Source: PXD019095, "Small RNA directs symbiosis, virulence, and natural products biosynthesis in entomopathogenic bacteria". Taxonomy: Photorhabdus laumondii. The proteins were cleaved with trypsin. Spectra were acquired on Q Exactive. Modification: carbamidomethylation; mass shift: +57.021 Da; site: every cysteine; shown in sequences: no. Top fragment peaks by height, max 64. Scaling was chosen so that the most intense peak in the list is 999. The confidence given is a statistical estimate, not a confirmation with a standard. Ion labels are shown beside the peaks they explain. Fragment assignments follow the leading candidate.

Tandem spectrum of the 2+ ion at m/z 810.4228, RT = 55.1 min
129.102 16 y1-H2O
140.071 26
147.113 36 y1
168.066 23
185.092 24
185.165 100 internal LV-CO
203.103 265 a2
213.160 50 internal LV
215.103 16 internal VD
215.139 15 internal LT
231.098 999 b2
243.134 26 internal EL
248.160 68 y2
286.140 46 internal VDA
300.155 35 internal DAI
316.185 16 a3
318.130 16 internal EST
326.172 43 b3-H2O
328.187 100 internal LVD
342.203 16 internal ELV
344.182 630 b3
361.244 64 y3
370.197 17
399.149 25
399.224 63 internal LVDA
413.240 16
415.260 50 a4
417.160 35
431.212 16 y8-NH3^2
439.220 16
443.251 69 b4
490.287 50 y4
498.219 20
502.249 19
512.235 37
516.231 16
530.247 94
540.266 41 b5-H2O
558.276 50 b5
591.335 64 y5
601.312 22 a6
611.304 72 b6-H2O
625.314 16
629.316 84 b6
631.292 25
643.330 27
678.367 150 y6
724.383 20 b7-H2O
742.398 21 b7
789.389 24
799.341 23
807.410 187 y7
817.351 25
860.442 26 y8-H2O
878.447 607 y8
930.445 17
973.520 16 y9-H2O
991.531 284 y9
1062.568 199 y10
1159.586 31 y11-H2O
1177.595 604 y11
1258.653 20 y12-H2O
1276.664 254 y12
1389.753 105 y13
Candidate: TELVDAIAESTELTK (99%)
Calculated mass: 1618.8301 Da
Error: +0.6 ppm
Explained intensity: 92%
Source protein: DNA-binding protein HU-alpha (hupA, A0A6L9JV78)
Measured neutral mass: 1618.831 Da